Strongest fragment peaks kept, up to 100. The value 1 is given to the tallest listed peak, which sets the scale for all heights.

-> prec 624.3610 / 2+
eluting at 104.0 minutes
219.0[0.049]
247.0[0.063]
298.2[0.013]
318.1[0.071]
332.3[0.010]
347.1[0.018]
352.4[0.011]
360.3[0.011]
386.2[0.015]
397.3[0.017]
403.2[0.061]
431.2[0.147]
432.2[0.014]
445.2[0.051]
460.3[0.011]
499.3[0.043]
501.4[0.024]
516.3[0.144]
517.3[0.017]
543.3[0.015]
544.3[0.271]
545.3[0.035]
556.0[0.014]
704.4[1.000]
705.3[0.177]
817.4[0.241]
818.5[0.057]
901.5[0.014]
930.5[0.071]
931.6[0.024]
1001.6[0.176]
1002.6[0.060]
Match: FVALLPFIGDR
Conf.: very high, 99%
Molecular formula: C61H94N14O14 | Share of listed intensity explained: 89% | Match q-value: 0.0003 | From protein: Small ribosomal subunit protein bS18 (rpsR, Q600Z8) | Position in protein: 67-77 | Residues whose order the peaks leave open: F1-V2, P6-F7, G9-R11
Ion assignments: 219.0 is a2 | 247.0 is b2 | 318.1 is b3 | 347.1 is y3 | 403.2 is a4 | 431.2 is b4 | 432.2 is b4 iso1 | 460.3 is y4 | 501.4 is y9²⁺ | 516.3 is a5 | 544.3 is b5 | 545.3 is b5 iso1 | 704.4 is y6 | 705.3 is y6 iso1 | 817.4 is y7 | 818.5 is y7 iso1 | 901.5 is b8 | 1001.6 is y9 | 1002.6 is y9 iso1

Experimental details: Organisms in this study: Mesomycoplasma hyopneumoniae 232 and Mycoplasma feriruminatoris. The protease here was trypsin. MS2 spectra: CID, acquired on LTQ Orbitrap Velos. Low-resolution MS/MS; allow 0.5 m/z on fragment masses.